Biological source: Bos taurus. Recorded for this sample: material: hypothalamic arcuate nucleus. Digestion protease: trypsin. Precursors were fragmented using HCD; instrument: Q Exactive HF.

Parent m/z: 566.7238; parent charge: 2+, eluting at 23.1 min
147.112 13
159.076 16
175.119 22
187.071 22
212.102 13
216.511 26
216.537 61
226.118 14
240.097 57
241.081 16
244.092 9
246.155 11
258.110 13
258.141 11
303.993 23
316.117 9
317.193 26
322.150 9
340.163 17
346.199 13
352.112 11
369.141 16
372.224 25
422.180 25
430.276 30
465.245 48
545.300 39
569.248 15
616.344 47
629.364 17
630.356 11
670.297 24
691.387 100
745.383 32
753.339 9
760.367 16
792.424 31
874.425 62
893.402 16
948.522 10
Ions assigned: 175.119 y1; 422.180 y3; 569.248 y4; 670.297 y5; 187.071 b2; 316.117 b3; 159.076 a2
Best match: GEEM(+15.99)TFSC(+57.02)R - 0.90
PTMs: oxidation on M4 and carbamidomethylation on C8; Elemental formula: C44H69N13O18S2; Error: +0.5 ppm; Share of listed intensity explained: 13%; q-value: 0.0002; Residues whose order the peaks leave open: G1-E2, S7-C8
Likely co-fragmented peptide: EQEEADIAAR, charge 2, m/z 566.27; its peaks: 246.155 y2; 258.110 b2; 317.193 y3; 430.276 y4; 545.300 y5; 616.344 y6; 745.383 y7; 874.425 y8